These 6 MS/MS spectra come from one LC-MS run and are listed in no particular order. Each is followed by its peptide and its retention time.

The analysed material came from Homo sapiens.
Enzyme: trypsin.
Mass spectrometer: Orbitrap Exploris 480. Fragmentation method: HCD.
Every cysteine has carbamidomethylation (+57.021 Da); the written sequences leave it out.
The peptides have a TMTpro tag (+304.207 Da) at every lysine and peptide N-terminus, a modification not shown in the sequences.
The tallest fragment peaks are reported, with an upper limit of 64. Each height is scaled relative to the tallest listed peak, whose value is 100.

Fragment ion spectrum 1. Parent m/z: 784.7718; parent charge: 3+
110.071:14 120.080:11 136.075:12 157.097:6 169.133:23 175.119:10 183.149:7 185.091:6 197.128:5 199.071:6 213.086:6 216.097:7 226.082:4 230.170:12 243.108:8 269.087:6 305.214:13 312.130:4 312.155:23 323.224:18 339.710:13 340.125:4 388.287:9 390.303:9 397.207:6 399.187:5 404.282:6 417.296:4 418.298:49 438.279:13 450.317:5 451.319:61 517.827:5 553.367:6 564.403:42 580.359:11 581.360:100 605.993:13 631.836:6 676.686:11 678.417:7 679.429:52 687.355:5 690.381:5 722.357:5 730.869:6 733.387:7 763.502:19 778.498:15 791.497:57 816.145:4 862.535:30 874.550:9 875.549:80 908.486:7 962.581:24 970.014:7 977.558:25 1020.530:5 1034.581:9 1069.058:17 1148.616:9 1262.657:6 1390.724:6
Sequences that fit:
- LYPIAN[Deamidated]GNNQSPVDIK [99%]
Peak annotations:
581.360 b2
875.549 y5
451.319 y1
791.497 b4
679.429 y3
418.298 b1
564.403 y2
862.535 b5
977.558 b6
962.581 y6
312.155 int(PVD)
169.133 int(PV-CO)
763.502 a4
778.498 y4
305.214 intact tag
438.279 y5++
136.075 immonium Y
390.303 a1
1034.581 b7
1148.616 b8
243.108 int(NQ)
678.417 b3
216.097 int(QS)
1262.657 b9
553.367 a2
185.091 int(SP)
157.097 int(SP-CO)
397.207 int(PIAN[Deamidated])
1390.724 b10
197.128 int(PV)
399.187 int(SPVD)
Recorded at 88.6 min

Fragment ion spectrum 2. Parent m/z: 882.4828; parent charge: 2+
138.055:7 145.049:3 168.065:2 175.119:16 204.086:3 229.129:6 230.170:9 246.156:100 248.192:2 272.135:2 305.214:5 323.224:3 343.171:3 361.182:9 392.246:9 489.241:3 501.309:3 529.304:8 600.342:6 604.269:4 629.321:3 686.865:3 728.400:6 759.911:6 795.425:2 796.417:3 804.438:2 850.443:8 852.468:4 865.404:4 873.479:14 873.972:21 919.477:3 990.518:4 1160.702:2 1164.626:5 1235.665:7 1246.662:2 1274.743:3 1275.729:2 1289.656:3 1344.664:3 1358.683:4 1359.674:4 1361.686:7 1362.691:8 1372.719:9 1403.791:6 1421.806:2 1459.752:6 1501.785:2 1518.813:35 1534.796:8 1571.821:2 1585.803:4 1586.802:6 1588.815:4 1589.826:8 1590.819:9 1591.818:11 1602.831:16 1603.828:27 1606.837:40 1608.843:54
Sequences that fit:
- SHAQKNEN[Deamidated]AR [99%]
Peak annotations:
246.156 y2
1518.813 b8
873.972 p-NH3++
175.119 y1
873.479 p-H2O++
361.182 y3
1372.719 y9
392.246 b1
529.304 b2
1235.665 y8
728.400 b4
229.129 y2-NH3
600.342 b3
759.911 b8++
1403.791 b7
305.214 intact tag
1164.626 y7
604.269 y5
686.865 y9++
1274.743 b6
501.309 a2
343.171 y3-H2O
795.425 b9++
1160.702 b5
1501.785 b8-NH3
Recorded at 18.4 min

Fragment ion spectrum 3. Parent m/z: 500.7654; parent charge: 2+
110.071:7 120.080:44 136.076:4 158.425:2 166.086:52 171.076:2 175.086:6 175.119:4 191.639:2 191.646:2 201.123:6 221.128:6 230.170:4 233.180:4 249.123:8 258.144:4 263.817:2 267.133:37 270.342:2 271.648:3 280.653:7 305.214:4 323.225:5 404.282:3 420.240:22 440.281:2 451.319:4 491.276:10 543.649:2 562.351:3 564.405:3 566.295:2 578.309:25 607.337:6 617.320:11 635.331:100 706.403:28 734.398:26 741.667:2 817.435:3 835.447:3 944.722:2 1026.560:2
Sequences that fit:
- DASGVTF [99%]
Peak annotations:
635.331 b4
166.086 y1
120.080 immonium F
267.133 y2
706.403 a5
734.398 b5
578.309 b3
420.240 b1
617.320 b4-H2O
491.276 b2
249.123 y2-H2O
201.123 int(VT)
607.337 a4
258.144 int(GVT)
305.214 intact tag
835.447 b6
817.435 b6-H2O
Recorded at 71.0 min

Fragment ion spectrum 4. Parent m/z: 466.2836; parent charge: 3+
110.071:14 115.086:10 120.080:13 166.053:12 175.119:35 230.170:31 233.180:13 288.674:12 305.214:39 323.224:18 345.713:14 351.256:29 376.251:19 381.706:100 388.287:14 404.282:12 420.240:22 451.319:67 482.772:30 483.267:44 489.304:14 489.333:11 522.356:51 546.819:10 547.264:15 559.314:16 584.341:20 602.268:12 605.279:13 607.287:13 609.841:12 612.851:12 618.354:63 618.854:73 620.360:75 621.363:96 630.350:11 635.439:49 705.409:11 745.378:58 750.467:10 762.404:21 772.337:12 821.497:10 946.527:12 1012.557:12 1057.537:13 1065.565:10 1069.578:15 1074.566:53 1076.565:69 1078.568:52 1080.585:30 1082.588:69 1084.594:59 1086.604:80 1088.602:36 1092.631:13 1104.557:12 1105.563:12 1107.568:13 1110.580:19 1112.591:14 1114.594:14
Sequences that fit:
- DRADLAK [99%]
Peak annotations:
381.706 b4++
451.319 y1
745.378 b4-NH3
522.356 y2
635.439 y3
305.214 intact tag
420.240 b1
762.404 b4
559.314 b2-NH3
489.304 y6++
288.674 b2++
946.527 b6
630.350 b3-NH3
750.467 y4
821.497 y5
Recorded at 33.2 min

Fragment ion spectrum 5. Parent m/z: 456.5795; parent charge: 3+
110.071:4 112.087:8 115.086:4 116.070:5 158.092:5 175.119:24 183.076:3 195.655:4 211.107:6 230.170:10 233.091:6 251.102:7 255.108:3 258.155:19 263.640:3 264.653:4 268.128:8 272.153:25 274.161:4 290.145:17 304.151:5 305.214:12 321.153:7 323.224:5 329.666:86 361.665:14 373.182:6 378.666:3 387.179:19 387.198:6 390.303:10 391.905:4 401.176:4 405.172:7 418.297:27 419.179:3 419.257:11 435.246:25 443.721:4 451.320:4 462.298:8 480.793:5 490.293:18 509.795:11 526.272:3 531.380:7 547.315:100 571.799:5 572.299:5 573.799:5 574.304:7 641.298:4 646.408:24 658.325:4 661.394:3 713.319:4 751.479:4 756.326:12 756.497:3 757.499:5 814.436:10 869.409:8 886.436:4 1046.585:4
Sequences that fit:
- IIN[Deamidated]DREM[Oxidation]R [99%]
Peak annotations:
329.666 y5-CH4SO++
418.297 b1
272.153 y4-CH4SO++
435.246 p-CH4SO+++
175.119 y1
646.408 b3
258.155 y2-CH4SO
387.179 y6-CH4SO++
361.665 y5++
305.214 intact tag
390.303 a1
112.087 immonium R-NH3
531.380 b2
387.198 y3-CH4SO
158.092 y1-NH3
304.151 y4++
658.325 y5-CH4SO
1046.585 b6
886.436 y7-CH4SO
419.179 y6++
Recorded at 33.7 min

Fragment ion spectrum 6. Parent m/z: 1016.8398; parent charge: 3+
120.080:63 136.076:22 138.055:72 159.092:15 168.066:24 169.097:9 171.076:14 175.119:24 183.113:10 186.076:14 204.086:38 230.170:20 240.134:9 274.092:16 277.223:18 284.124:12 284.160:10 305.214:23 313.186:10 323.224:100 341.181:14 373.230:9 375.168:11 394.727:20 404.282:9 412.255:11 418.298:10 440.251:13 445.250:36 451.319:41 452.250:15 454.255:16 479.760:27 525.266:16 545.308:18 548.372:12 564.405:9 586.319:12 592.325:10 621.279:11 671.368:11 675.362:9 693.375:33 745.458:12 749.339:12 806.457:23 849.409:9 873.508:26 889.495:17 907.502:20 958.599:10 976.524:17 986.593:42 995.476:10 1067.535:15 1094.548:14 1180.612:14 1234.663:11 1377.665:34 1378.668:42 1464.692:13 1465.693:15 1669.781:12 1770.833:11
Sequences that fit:
- ESATITCLVTGFSPADVFVQWMQ[Deamidated]R [95%]
Peak annotations:
120.080 immonium F
1378.668 y11 isotope
1377.665 y11
693.375 b4
175.119 y1
806.457 b5
305.214 intact tag
907.502 b6
889.495 b6-H2O
159.092 immonium W
1465.693 y12 isotope
1067.535 b7
1094.548 y8
1180.612 b8
1464.692 y12
284.124 int(PAD)
749.339 y5
621.279 y4
375.168 int(ITC)
995.476 y7
592.325 b3
675.362 b4-H2O
Recorded at 106.4 min